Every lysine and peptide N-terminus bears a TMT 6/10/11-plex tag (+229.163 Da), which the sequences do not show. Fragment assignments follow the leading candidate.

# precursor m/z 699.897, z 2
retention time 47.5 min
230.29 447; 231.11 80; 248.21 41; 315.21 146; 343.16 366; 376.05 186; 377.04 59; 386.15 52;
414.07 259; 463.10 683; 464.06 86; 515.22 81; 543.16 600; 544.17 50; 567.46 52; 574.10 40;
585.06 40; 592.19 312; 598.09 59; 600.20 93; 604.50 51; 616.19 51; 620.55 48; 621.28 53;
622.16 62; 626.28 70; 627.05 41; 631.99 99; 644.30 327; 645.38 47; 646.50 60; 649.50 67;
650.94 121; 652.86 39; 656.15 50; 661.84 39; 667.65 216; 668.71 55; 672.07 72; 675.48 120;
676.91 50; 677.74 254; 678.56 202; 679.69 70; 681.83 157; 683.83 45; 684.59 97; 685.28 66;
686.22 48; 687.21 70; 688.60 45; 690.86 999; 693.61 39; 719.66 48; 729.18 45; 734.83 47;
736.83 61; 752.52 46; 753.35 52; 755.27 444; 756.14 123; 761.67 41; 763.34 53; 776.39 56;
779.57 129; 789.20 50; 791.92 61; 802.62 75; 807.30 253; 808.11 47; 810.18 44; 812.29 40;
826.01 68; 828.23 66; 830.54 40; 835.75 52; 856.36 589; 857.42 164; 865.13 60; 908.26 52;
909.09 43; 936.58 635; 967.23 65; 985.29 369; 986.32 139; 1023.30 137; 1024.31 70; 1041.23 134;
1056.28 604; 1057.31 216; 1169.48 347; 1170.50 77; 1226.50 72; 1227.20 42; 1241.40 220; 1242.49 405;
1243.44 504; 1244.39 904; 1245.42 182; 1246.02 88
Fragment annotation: y1 376.05 | y2 463.10 | y3 592.19 | y4 755.27 | y5 856.36 | y6 985.29 | y7 1056.28 | b1 343.16 | b2 414.07 | b3 543.16 | b4 644.30 | b5 807.30 | b6 936.58 | b7 1023.30 | y3-H2O 574.10 | b4-H2O 626.28 | b5-H2O 789.20 | a1 315.21 | a2 386.15 | a3 515.22 | precursor-H2O^2+ 690.86 | y1 isotope 377.04 | y2 isotope 464.06 | b3 isotope 544.17 | b4 isotope 645.38 | y4 isotope 756.14 | b5 isotope 808.11 | y5 isotope 857.42 | y6 isotope 986.32 | b7 isotope 1024.31 | y7 isotope 1057.31
Candidate sequences:
  LAETYESK [0.99]
Mods: only the fixed ones
Chemical formula: C57[13C]8H105N11[15N]2O20
Calculated mass: 1397.7808 Da
Observed mass: 1397.779 Da
Residues whose order the peaks leave open: none

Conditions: The sample analysed here came from Homo sapiens. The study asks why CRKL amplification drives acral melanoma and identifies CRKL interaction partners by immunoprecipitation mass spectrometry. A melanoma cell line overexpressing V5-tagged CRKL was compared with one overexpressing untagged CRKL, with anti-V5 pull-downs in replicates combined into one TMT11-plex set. Sample details: strain: WM3918; material: melanoma cells; genotype: CRKL overexpression; extract: anti-V5 immunoprecipitation; multiplexed groups: V5-tagged CRKL bait (6 replicates) and untagged CRKL control (5 replicates). The protease used was trypsin. Fragmentation was carried out by CID, with Orbitrap Fusion Lumos as the instrument. The fragment scans are low resolution (about ±0.5 m/z).